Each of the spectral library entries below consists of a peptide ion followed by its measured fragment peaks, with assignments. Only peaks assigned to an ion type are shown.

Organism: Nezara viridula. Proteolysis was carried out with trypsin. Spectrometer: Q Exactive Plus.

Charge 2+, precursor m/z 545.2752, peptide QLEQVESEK
84.045 209 E-H2O immonium
84.081 118 K-NH3 immonium
86.097 227 L/I immonium
101.071 150 a1
102.055 297 E immonium
129.102 220 y1-H2O
130.087 129 y1-NH3
147.113 268 y1
214.155 212 a2
224.138 106 b2-H2O
225.124 153 b2-NH3
228.132 40 internal QV
240.098 108 internal EQ-H2O
242.150 62 b2
258.109 197 internal EQ
258.145 59 y2-H2O
276.157 56 y2
345.176 60 y3-H2O
353.183 64 b3-H2O
354.165 112 b3-NH3
363.188 306 y3
371.193 62 b3
474.219 111 y4-H2O
481.244 71 y8 2+
482.226 103 b4-NH3
492.230 315 y4
536.270 999 p-H2O 2+
580.307 52 b5-H2O
581.296 54 b5-NH3
591.297 314 y5
701.341 43 y6-H2O
702.326 71 y6-NH3
709.348 54 b6-H2O
719.356 160 y6
796.378 43 b7-H2O
830.391 89 y7-H2O
848.398 280 y7
925.416 60 b8-H2O
Match probability: 0.99